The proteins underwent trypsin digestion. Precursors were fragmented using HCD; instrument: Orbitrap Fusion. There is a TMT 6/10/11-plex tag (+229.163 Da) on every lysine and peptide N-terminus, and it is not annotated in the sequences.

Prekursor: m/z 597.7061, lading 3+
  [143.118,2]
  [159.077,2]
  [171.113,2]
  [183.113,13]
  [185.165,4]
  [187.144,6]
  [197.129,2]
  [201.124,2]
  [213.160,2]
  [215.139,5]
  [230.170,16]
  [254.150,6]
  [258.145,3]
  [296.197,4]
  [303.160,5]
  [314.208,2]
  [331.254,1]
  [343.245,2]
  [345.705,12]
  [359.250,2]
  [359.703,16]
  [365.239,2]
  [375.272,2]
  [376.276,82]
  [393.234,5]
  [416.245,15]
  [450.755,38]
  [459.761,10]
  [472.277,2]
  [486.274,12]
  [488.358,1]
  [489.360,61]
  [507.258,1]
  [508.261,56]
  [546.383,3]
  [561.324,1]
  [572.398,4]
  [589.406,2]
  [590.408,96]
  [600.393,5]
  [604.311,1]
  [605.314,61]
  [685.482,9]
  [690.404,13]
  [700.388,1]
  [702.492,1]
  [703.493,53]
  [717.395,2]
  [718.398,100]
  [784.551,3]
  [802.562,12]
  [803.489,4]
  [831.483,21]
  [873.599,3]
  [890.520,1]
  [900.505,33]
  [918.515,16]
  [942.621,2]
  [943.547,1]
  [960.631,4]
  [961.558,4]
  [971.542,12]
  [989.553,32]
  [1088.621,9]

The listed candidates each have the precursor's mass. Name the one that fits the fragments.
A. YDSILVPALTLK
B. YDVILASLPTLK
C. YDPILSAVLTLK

Answer: C

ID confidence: 99%
Fragment assignments: AV-CO internal at 143.12; SA internal at 159.08; AV internal at 171.11; LS-H2O internal at 183.11; VL-CO internal at 185.17; LT-CO internal at 187.14; LT-H2O internal at 197.13; LS internal at 201.12; VL internal at 213.16; LT internal at 215.14; cleaved tag at 230.17; SAV internal at 258.15; ILS-H2O internal at 296.20; ILS internal at 314.21; y4-H2O²⁺ at 343.25; y1-NH3 at 359.25; a1 at 365.24; y1 at 376.28; b1 at 393.23; y2 at 489.36; b2 at 508.26; y3-H2O at 572.40; y3 at 590.41; b3 at 605.31; y4-H2O at 685.48; a4 at 690.40; b4-H2O at 700.39; y4 at 703.49; b4 at 718.40; y5-H2O at 784.55; y5 at 802.56; a5 at 803.49; b5 at 831.48; y6 at 873.60; a6 at 890.52; b6-H2O at 900.51; b6 at 918.52; y7-H2O at 942.62; y7 at 960.63; a7 at 961.56; b7-H2O at 971.54; b7 at 989.55; b8 at 1088.62